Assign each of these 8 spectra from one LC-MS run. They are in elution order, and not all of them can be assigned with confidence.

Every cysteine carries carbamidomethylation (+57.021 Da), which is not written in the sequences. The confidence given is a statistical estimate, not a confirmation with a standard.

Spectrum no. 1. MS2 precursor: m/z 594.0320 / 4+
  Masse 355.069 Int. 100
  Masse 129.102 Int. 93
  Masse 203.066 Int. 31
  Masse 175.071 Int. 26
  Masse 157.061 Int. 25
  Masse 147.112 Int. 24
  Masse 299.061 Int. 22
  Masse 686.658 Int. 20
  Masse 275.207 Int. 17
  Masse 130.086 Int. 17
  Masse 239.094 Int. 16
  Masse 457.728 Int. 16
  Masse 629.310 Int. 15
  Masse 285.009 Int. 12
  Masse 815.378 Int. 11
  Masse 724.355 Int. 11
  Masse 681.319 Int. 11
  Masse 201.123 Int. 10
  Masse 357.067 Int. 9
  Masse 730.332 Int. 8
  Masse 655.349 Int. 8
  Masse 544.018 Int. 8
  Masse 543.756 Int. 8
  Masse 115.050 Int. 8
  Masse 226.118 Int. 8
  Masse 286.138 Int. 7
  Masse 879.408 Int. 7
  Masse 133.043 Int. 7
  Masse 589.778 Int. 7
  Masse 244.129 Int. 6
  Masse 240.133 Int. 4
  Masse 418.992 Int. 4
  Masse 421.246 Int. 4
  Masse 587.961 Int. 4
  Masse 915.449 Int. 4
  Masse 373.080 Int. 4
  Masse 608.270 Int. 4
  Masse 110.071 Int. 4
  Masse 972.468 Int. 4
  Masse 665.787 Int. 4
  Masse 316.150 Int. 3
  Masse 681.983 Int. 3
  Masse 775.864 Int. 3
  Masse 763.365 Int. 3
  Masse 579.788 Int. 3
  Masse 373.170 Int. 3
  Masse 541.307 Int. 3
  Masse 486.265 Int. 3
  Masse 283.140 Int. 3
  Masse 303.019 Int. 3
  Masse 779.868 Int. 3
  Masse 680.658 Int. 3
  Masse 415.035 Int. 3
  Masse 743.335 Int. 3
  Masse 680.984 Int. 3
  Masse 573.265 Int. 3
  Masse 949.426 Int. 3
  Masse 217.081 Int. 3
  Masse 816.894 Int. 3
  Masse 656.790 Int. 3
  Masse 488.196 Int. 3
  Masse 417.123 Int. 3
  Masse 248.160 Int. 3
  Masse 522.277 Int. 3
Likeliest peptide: SDIGDKGKNKDEGDVCNHEKK
Match confidence: firm
Mods: only the fixed ones
Intensity explained: 55%
Precursor neutral mass: 2372.099 Da
Identified fragments: 110.071 imm. H | 129.102 y1-18 | 130.086 y1-17 | 133.043 imm. C(cam) | 147.112 y1 | 175.071 a2 | 203.066 b2 | 275.207 y2 | 286.138 int DIG | 316.150 b3 | 373.170 b4 | 417.123 int DEGD | 457.728 y7^2+ | 486.265 int KNKD | 488.196 b5 | 522.277 b10^2+ | 541.307 y4 | 543.756 y9^2+ | 579.788 b11^2+ | 589.778 p-17^4+ | 608.270 y10^2+ | 629.310 y16^3+ | 655.349 y5 | 665.787 y11^2+ | 686.658 y18^3+ | 724.355 y19^3+ | 730.332 b14^2+ | 779.868 b15^2+ | 815.378 y6 | 879.408 y15^2+ | 915.449 b9

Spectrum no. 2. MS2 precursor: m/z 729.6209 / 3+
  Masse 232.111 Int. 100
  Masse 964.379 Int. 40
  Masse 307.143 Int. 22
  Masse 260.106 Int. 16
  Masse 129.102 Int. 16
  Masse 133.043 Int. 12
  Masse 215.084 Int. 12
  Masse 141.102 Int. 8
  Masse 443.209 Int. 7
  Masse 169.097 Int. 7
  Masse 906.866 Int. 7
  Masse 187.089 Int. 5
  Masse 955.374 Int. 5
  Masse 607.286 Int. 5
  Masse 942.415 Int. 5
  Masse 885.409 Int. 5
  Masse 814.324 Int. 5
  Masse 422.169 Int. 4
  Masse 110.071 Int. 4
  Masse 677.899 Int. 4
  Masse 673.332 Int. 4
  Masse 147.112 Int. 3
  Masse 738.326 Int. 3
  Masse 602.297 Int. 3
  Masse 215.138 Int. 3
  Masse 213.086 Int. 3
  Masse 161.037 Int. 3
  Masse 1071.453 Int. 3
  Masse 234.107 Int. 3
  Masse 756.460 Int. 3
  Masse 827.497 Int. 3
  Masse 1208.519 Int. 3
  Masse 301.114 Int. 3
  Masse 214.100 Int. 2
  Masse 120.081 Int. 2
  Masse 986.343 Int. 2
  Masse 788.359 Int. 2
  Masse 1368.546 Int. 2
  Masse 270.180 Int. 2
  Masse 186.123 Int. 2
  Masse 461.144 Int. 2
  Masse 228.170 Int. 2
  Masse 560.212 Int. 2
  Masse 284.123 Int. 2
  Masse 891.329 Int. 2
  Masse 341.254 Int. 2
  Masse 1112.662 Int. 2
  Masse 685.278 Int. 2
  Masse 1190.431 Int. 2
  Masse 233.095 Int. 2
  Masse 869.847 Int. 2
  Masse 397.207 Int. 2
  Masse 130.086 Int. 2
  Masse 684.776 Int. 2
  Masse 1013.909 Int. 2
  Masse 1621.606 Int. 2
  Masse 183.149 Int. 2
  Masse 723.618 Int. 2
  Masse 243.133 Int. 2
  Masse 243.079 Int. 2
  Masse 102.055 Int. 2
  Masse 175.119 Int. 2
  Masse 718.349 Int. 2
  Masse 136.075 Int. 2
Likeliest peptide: CVN(+0.98)GQCVCHEGFMGKDCK
Match confidence: firm
Mods: deamidation on N3
Intensity explained: 72%
Precursor neutral mass: 2185.841 Da
Identified fragments: 102.055 imm. E | 110.071 imm. H | 120.081 imm. F | 129.102 y1-18 | 130.086 y1-17 | 133.043 a1 | 147.112 y1 | 186.123 int GK | 232.111 a2 | 260.106 b2 | 301.114 int N(+0.98)GQ | 307.143 y2 | 422.169 y3 | 461.144 int N(+0.98)GQC | 560.212 b5 | 607.286 y5 | 684.776 y11^2+ | 685.278 y11^2+ isotope | 723.618 p-18^3+ | 738.326 y6 | 814.324 y13^2+ | 869.847 y14-17^2+ | 906.866 y15^2+ | 942.415 y8 | 955.374 y16-18^2+ | 964.379 y16^2+ | 1013.909 y17^2+ | 1071.453 y9 | 1208.519 y10 | 1368.546 y11

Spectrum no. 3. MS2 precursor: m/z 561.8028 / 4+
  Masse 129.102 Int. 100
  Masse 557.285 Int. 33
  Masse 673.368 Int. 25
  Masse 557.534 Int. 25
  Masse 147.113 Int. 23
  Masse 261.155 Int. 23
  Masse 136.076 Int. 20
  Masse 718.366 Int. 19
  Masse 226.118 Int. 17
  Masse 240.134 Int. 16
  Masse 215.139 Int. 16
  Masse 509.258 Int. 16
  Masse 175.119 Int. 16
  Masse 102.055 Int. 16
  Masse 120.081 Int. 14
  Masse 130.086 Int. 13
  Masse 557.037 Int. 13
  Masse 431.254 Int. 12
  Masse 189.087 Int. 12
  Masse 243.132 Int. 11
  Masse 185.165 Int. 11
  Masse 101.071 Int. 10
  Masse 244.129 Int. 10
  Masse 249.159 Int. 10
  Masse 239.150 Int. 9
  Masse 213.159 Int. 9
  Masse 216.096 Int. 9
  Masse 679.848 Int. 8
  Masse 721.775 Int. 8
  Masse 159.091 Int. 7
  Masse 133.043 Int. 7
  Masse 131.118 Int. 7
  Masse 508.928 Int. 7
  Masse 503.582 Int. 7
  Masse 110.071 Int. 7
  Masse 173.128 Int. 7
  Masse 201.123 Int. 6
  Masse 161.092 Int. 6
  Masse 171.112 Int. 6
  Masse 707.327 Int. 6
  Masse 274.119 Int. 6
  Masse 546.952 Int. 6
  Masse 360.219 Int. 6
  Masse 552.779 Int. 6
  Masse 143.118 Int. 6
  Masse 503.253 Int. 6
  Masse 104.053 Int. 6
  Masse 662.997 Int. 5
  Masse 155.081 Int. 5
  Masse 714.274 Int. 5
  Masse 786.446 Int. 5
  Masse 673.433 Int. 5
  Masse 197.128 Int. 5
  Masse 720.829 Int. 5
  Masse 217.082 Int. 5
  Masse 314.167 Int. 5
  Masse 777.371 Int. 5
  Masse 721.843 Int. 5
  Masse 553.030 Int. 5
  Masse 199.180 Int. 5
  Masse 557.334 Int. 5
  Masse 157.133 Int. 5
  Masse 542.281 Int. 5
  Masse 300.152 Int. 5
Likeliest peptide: QKSEEELKDKNQLLEAVNK selected as M+1
Match confidence: tentative
Precursor neutral mass: 2243.182 Da (M+1 peak)
Identified fragments: 101.071 a1 | 102.055 imm. E | 120.081 b2-18^2+ | 129.102 y1-18 | 130.086 y1-17 | 147.113 y1 | 239.150 b2-18 | 240.134 b2-17 | 244.129 y2-17 | 261.155 y2 | 360.219 y3 | 431.254 y4 | 557.285 p-17^4+ | 557.534 p-17^4+ isotope

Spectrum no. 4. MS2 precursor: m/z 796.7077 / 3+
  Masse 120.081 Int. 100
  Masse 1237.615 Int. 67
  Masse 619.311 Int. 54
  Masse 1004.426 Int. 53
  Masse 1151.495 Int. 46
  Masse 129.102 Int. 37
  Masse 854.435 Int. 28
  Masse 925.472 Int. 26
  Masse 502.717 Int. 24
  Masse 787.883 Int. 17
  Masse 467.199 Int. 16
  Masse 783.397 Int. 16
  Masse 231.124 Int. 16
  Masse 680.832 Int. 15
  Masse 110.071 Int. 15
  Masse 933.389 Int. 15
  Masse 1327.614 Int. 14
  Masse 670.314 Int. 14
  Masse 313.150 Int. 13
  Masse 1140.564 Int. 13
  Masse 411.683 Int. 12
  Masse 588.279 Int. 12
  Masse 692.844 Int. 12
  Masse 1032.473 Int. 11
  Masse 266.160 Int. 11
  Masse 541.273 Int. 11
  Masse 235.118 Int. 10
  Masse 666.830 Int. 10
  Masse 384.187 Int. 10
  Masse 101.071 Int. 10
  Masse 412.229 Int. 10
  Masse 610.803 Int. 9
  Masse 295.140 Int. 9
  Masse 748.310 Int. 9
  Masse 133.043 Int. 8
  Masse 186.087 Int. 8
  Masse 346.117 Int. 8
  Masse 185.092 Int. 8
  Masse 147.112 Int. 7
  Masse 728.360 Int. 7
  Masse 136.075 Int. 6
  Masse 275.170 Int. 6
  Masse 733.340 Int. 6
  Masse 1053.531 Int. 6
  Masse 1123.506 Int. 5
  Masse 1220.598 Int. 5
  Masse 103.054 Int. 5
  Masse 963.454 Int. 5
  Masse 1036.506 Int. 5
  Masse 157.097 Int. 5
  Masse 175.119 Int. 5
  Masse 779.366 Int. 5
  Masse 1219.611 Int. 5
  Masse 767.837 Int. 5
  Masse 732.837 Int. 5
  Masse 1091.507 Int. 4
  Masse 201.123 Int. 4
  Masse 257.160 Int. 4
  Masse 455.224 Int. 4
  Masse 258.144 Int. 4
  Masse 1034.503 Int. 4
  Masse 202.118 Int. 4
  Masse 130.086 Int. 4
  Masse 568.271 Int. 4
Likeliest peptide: KACEVCGQAFPSQAALEEHQK
Match confidence: firm
Mods: only the fixed ones
Intensity explained: 81%
Precursor neutral mass: 2387.101 Da
Identified fragments: 101.071 imm. Q | 110.071 imm. H | 120.081 imm. F | 129.102 y1-18 | 130.086 y1-17 | 133.043 imm. C(cam) | 147.112 y1 | 157.097 int PS-28 | 185.092 int PS | 186.087 int GQ | 257.160 y2-18 | 258.144 y2-17 | 275.170 y2 | 295.140 int PSQ-18 | 313.150 int PSQ | 346.117 int CGQ | 384.187 int PSQA | 412.229 y3 | 455.224 int PSQAA | 467.199 b8^2+ | 502.717 b9^2+ | 541.273 y4 | 588.279 b5 | 610.803 y11-17^2+ | 619.311 y11^2+ | 670.314 y5 | 692.844 y12^2+ | 728.360 y13^2+ | 748.310 b6 | 767.837 b14^2+ | 783.397 y6 | 854.435 y7 | 925.472 y8 | 933.389 b8 | 1004.426 b9 | 1036.506 y9-17 | 1053.531 y9 | 1123.506 a10 | 1140.564 y10 | 1151.495 b10 | 1219.611 y11-18 | 1220.598 y11-17 | 1237.615 y11

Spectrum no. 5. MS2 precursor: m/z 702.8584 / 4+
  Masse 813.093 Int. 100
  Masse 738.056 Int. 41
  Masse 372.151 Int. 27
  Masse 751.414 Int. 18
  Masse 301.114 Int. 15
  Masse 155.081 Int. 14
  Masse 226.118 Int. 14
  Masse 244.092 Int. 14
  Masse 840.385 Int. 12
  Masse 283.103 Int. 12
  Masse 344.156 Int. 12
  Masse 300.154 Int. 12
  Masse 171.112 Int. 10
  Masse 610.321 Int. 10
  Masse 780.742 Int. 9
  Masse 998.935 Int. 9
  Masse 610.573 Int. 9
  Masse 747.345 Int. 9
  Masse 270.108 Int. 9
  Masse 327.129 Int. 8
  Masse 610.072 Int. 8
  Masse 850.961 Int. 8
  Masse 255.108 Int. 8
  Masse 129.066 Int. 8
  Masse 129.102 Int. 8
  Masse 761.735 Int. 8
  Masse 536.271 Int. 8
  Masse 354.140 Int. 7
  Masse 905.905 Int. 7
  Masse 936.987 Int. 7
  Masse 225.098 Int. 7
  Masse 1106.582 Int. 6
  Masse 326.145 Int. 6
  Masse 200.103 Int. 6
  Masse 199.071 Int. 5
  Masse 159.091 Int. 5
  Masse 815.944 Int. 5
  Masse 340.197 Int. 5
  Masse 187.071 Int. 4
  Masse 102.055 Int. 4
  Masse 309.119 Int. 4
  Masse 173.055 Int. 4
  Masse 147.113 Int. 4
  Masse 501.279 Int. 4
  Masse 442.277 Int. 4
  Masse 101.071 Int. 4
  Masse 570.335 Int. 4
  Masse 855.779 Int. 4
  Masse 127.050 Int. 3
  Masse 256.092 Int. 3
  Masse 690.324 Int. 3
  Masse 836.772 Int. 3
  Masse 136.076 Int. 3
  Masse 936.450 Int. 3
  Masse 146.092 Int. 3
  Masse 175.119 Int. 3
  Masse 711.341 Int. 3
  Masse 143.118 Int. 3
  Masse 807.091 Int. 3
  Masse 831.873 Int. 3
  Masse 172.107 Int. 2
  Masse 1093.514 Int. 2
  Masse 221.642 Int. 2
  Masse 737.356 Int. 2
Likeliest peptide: GDAGAPGAPGGKGDAGAPGERGPPGLAGAPGLR
Match confidence: good
Mods: none
Intensity explained: 68%
Precursor neutral mass: 2807.404 Da
Identified fragments: 101.071 int AG-28 | 102.055 imm. E | 129.066 int AG | 143.118 int GL-28 | 155.081 int PG | 171.112 int GL | 173.055 b2 | 175.119 y1 | 187.071 int DA | 200.103 int AGA | 221.642 y4^2+ | 226.118 int GAP | 244.092 b3 | 283.103 b4-18 | 301.114 b4 | 340.197 int PGGK | 344.156 a5 | 354.140 b5-18 | 372.151 b5 | 442.277 y4 | 501.279 y16^3+ | 570.335 y6 | 738.056 y25^3+ | 751.414 y16^2+ | 761.735 y26^3+ | 780.742 y27^3+ | 813.093 y28^3+ | 836.772 y29^3+ | 850.961 y19^2+ | 855.779 y30^3+ | 936.450 b12 | 936.987 y21^2+ | 1106.582 y25^2+

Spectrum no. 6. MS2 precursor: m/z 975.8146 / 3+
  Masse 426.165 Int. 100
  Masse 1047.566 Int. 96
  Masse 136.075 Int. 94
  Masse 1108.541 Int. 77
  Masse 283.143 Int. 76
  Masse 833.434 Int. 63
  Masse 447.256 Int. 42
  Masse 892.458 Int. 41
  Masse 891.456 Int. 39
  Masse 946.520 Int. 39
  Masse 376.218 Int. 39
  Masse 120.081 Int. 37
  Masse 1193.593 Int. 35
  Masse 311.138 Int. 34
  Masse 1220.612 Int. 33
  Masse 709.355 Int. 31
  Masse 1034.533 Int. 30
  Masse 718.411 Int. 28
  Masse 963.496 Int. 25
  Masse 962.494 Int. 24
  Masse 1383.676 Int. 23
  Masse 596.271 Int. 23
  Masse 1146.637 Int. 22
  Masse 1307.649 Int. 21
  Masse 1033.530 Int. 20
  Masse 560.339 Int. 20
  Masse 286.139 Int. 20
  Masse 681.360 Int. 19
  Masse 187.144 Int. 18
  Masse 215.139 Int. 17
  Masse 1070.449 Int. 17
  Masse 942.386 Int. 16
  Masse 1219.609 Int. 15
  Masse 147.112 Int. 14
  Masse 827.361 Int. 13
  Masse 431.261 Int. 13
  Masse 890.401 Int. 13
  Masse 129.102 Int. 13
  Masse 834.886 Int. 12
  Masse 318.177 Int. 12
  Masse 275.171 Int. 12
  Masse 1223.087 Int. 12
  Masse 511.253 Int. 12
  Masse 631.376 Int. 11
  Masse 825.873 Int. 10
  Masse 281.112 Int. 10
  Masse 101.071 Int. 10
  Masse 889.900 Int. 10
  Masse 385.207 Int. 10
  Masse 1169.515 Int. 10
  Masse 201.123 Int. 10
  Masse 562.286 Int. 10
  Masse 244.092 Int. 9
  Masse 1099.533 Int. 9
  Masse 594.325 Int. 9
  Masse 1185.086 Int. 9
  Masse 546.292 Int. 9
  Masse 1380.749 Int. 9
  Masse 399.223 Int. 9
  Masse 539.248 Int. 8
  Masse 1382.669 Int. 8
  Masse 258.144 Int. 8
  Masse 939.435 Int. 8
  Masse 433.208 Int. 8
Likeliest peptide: YFDLGLPNRDQTDDQVTIDSALATQK selected as M+1
Match confidence: good
Mods: none
Intensity explained: 73%
Precursor neutral mass: 2924.422 Da (M+1 peak)
Identified fragments: 101.071 imm. Q | 120.081 imm. F | 129.102 y1-18 | 136.075 imm. Y | 147.112 y1 | 187.144 int TI-28 | 201.123 int VT | 215.139 int TI | 244.092 int DQ | 258.144 y2-17 | 275.171 y2 | 283.143 a2 | 286.139 int DLG | 311.138 b2 | 376.218 y3 | 399.223 int DLGL | 426.165 b3 | 433.208 int FDLG | 447.256 y4 | 511.253 a4 | 539.248 b4 | 560.339 y5 | 596.271 b5 | 631.376 y6 | 681.360 a6 | 709.355 b6 | 718.411 y7 | 825.873 b14^2+ | 833.434 y8 | 889.900 b15^2+ | 890.401 b15^2+ isotope | 939.435 b16^2+ | 946.520 y9 | 1047.566 y10 | 1099.533 y20-18^2+ | 1108.541 y20^2+ | 1146.637 y11 | 1185.086 y22-17^2+ | 1193.593 y22^2+ | 1307.649 y24^2+

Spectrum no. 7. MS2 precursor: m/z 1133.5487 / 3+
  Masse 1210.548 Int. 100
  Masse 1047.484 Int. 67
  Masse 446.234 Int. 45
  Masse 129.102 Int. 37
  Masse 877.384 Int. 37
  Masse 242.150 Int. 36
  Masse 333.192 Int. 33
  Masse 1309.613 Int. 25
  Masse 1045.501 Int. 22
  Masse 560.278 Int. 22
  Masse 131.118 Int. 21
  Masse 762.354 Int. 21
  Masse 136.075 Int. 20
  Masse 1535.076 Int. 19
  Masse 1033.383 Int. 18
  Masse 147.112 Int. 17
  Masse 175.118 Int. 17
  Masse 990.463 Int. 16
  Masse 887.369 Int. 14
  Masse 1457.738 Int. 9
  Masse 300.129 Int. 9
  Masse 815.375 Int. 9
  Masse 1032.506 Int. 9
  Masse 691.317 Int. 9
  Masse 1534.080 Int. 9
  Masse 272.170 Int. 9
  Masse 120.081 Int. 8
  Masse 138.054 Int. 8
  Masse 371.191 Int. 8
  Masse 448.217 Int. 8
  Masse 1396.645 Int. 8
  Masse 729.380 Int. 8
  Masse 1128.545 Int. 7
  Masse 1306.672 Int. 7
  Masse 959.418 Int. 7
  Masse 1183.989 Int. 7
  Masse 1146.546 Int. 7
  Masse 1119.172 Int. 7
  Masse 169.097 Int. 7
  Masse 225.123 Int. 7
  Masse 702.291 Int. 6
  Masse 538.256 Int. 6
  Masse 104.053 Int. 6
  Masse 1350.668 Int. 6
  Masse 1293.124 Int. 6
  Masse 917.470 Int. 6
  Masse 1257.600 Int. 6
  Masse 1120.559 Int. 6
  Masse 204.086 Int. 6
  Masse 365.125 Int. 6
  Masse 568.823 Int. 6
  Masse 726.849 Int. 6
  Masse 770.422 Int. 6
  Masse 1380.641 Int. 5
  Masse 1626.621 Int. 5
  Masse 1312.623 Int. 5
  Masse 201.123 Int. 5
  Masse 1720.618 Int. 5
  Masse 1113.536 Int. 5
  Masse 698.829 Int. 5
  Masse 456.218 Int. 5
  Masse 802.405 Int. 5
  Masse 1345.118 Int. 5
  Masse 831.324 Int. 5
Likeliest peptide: LQEESDLELAKETFGVNNAVYGIDAMNPSSR selected as M+1
Match confidence: fair
Competing matches: LQEESDLELAKETFGVN(+0.98)NAVYGIDAMNPSSR - speculative
Precursor neutral mass: 3397.624 Da (M+1 peak)
Identified fragments for the first candidate: 104.053 imm. M | 120.081 imm. F | 136.075 imm. Y | 175.118 y1 | 225.123 b2-17 | 242.150 b2 | 300.129 int NNA | 371.191 b3 | 446.234 y4 | 448.217 int NAVY | 560.278 y5 | 691.317 y6 | 702.291 b6 | 762.354 y7 | 815.375 b7 | 877.384 y8 | 990.463 y9 | 1047.484 y10 | 1128.545 b10 | 1210.548 y11 | 1309.613 y12 | 1380.641 y13

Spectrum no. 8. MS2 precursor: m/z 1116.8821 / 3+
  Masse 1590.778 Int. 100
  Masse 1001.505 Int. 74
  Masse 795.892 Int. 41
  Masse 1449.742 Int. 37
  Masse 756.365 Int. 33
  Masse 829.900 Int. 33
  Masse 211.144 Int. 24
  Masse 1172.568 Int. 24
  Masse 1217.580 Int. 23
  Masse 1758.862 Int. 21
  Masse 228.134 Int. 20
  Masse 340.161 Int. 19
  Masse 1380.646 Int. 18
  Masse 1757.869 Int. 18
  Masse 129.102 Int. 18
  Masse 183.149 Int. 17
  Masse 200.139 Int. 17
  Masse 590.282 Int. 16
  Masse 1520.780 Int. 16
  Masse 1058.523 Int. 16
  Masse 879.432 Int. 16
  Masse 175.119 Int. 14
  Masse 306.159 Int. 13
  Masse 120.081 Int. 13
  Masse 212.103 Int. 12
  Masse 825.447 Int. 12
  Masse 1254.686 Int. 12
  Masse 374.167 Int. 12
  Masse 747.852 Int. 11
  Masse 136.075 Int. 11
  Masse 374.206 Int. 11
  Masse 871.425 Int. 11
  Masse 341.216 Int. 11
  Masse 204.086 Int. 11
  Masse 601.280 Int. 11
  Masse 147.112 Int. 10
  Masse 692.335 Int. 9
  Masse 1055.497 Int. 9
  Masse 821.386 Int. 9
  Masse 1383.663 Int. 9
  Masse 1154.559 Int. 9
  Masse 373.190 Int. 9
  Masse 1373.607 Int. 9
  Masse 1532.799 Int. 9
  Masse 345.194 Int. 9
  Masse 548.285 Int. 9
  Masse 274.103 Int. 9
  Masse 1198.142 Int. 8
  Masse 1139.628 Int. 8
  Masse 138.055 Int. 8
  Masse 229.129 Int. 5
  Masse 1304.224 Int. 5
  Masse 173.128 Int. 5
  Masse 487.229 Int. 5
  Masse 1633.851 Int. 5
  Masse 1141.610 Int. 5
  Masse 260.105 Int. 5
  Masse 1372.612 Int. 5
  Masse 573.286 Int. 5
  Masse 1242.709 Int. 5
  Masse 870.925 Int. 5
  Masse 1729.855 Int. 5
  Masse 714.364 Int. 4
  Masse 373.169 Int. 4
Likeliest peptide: SSSGMPIRIENPNQFVPLYTDPQEVLEMR selected as M+1
Match confidence: good
Mods: none
Intensity explained: 71%
Precursor neutral mass: 3347.624 Da (M+1 peak)
Identified fragments: 120.081 imm. F | 136.075 imm. Y | 175.119 y1 | 183.149 int PI-28 | 211.144 int PI | 212.103 int NP | 306.159 y2 | 340.161 int PNQ | 374.206 int PLY | 487.229 int PNQF | 548.285 y4 | 590.282 int PLYTD | 692.335 b13^2+ | 747.852 b14-17^2+ | 756.365 b14^2+ | 795.892 y13^2+ | 821.386 b15-17^2+ | 829.900 b15^2+ | 870.925 b16-17^2+ | 871.425 b16-17^2+ isotope | 879.432 b16^2+ | 1001.505 y8 | 1058.523 b10 | 1154.559 b11-18 | 1172.568 b11 | 1217.580 y10 | 1380.646 y11 | 1383.663 b13 | 1449.742 y24^2+ | 1590.778 y13 | 1729.855 a16 | 1757.869 b16 | 1758.862 b16 isotope

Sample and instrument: Sample: Homo sapiens. Experimental condition: method: strong cation exchange fractionation; extract: strong cation exchange peptide fraction; fraction: SCX fraction 5. The protease here was trypsin. MS2 fragmentation method: HCD.